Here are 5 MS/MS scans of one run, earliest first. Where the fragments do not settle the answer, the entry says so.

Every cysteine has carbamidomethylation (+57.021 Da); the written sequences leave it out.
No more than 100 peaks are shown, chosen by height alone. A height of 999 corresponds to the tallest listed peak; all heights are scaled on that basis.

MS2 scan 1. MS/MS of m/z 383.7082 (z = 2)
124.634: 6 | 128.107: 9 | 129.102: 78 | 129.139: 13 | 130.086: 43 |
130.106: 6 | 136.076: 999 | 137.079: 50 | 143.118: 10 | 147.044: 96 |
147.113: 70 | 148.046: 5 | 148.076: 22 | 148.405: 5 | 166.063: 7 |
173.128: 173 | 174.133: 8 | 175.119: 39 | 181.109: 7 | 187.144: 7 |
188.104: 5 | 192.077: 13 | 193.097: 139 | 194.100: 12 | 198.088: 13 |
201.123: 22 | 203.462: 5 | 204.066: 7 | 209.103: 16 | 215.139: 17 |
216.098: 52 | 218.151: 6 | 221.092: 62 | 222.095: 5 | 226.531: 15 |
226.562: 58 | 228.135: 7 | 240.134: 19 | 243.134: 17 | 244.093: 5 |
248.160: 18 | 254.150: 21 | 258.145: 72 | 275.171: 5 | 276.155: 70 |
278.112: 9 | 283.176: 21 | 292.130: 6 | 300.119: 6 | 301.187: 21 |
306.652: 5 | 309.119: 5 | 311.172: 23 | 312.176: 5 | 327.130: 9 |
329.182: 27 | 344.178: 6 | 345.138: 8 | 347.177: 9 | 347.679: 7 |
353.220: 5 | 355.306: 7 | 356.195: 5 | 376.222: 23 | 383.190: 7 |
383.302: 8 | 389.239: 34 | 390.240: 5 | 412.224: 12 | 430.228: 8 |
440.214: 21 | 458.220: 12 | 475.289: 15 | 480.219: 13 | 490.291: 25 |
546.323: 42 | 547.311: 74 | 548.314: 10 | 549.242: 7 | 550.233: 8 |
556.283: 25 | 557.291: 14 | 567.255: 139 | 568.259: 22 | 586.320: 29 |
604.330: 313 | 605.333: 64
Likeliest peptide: GYAVGATK
Reliability: favoured
Marked peaks:
147.113 y1
248.160 y2
376.222 y4
475.289 y5
546.323 y6
221.092 b2
292.130 b3
129.102 y1-H2O
130.086 y1-NH3
301.187 y3-H2O
193.097 a2
228.135 int AVG
329.182 int VGAT
136.076 imm. Y
130.106 y1-H2O iso1
137.079 imm. Y iso1
194.100 a2 iso1
222.095 b2 iso1

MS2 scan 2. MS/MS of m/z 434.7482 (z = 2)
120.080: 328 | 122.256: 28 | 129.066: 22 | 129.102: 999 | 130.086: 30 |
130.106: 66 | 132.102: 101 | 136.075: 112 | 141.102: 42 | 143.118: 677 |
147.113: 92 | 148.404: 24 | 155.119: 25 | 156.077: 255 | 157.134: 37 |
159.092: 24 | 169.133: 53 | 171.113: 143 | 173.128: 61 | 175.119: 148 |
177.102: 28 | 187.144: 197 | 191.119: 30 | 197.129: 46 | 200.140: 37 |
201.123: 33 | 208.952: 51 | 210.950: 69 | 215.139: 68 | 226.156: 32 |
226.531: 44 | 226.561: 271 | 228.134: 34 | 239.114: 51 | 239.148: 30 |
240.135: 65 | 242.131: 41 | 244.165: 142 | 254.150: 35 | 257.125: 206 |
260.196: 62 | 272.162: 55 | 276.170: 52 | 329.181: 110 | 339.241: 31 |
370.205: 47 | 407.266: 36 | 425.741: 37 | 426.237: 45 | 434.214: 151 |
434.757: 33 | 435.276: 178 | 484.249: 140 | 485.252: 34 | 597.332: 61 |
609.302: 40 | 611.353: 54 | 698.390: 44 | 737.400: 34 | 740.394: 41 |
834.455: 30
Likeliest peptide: GITINITH
Reliability: secure
Marked peaks:
156.077 y1
257.125 y2
370.205 y3
484.249 y4
597.332 y5
698.390 y6
171.113 b2
272.162 b3
239.114 y2-H2O
254.150 b3-H2O
143.118 a2
244.165 a3
425.741 parent-H2O++
426.237 parent-NH3++
329.181 int TIN
485.252 y4 iso1

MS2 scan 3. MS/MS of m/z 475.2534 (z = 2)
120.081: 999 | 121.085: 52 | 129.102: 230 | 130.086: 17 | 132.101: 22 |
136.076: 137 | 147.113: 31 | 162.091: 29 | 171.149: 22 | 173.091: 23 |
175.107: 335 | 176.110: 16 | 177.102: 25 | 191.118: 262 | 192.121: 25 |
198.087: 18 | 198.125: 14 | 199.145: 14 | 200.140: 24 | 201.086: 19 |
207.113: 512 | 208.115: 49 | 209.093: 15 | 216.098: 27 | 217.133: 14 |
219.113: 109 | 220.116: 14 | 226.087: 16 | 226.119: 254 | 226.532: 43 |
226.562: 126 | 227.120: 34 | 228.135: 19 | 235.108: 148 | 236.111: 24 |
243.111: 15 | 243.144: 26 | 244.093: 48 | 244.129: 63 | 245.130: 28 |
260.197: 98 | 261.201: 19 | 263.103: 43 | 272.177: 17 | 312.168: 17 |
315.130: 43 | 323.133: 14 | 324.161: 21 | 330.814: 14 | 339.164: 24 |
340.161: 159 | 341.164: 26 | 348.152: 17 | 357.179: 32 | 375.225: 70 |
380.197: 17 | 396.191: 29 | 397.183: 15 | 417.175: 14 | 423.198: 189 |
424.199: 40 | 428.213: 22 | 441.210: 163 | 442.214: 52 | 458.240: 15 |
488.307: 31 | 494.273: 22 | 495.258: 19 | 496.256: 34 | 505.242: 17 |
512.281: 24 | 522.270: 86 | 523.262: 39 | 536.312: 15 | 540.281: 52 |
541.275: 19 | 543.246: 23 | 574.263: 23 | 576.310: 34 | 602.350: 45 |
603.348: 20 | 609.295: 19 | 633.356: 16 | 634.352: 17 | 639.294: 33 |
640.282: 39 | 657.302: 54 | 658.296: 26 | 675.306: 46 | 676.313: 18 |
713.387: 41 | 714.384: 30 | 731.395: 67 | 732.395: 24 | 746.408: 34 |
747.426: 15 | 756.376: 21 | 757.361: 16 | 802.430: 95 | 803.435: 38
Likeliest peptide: FAENLDKL
Reliability: probable
Marked peaks:
132.101 y1
260.197 y2
375.225 y3
488.307 y4
602.350 y5
731.395 y6
802.430 y7
219.113 b2
348.152 b3
713.387 y6-H2O
191.118 a2
315.130 int AEN
339.164 int ENL-H2O
357.179 int ENL
428.213 int AENL
120.081 imm. F
121.085 imm. F iso1
192.121 a2 iso1
220.116 b2 iso1
261.201 y2 iso1
603.348 y5 iso1
714.384 y6-H2O iso1
732.395 y6 iso1
803.435 y7 iso1

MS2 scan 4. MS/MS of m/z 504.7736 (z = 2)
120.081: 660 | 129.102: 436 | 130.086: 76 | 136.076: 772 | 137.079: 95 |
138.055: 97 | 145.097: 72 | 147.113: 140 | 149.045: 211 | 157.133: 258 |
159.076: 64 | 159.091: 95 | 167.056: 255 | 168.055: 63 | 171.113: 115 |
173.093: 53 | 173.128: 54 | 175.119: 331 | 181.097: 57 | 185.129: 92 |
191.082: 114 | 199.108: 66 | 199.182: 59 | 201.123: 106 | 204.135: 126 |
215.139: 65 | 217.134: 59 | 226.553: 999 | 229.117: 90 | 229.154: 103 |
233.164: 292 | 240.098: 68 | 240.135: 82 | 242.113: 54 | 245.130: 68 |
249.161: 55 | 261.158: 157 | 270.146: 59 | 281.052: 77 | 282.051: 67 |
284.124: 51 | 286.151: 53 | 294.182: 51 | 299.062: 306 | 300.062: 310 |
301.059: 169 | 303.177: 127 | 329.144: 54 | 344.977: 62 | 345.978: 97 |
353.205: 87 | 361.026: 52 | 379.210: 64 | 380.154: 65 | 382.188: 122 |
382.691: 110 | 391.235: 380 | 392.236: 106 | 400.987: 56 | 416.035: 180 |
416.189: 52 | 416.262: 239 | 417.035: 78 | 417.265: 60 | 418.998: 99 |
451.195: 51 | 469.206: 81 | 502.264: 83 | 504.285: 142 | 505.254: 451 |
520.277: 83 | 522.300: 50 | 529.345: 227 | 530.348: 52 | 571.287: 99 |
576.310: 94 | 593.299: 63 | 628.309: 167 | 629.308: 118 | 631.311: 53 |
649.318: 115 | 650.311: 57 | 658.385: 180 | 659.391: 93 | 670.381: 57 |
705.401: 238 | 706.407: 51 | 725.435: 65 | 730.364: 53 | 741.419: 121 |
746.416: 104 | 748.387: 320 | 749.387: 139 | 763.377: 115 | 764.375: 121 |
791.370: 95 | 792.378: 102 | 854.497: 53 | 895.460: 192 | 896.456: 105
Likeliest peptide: IFVEEPFK
Reliability: secure
Marked peaks:
147.113 y1
294.182 y2
391.235 y3
520.277 y4
649.318 y5
748.387 y6
895.460 y7
261.158 b2
129.102 y1-H2O
130.086 y1-NH3
502.264 y4-H2O
631.311 y5-H2O
233.164 a2
120.081 imm. F
392.236 y3 iso1
749.387 y6 iso1
896.456 y7 iso1

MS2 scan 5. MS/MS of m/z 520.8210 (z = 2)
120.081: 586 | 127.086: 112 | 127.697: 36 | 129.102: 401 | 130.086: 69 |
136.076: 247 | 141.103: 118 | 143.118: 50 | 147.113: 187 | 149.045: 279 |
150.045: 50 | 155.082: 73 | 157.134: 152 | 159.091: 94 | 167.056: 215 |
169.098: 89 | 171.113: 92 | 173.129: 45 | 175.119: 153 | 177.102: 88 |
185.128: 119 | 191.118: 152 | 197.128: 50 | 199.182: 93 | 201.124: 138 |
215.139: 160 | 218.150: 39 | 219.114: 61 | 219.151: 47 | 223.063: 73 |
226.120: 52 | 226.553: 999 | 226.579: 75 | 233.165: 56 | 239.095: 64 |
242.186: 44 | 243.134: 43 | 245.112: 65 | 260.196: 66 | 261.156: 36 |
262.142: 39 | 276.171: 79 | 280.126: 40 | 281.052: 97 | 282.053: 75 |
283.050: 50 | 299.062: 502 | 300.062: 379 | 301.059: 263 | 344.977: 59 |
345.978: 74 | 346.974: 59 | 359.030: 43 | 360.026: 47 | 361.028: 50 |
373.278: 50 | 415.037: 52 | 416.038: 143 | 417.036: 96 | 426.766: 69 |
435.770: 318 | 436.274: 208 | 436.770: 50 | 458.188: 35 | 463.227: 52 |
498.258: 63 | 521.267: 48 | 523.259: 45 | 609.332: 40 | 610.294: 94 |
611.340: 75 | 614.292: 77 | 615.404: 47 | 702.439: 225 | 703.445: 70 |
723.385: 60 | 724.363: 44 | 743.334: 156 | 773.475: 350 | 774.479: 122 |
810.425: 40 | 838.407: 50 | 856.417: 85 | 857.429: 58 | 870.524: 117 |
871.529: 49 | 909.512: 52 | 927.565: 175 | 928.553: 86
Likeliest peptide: IGPASIELIK
Reliability: secure
Marked peaks:
147.113 y1
260.196 y2
373.278 y3
615.404 y5
702.439 y6
773.475 y7
870.524 y8
435.770 y8++
927.565 y9
171.113 b2
129.102 y1-H2O
130.086 y1-NH3
242.186 y2-H2O
426.766 y8-H2O++
143.118 a2
436.274 y8++ iso1
703.445 y6 iso1
774.479 y7 iso1
871.529 y8 iso1

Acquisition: Species sampled: Fervidobacterium changbaicum. Comparative shotgun proteomics of the thermophilic bacterium Fervidobacterium changbaicum CBS-1 grown anaerobically on chicken feather or glucose as sole carbon source. Cellular proteome and exoproteome were analysed to find enzymes involved in feather keratin degradation. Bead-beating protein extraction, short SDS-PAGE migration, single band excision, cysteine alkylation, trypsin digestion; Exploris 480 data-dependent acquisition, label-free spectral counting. Sample details: strain: CBS-1; genome: CP026721. Proteins were cut into peptides with trypsin. MS instrument: Orbitrap Exploris 480.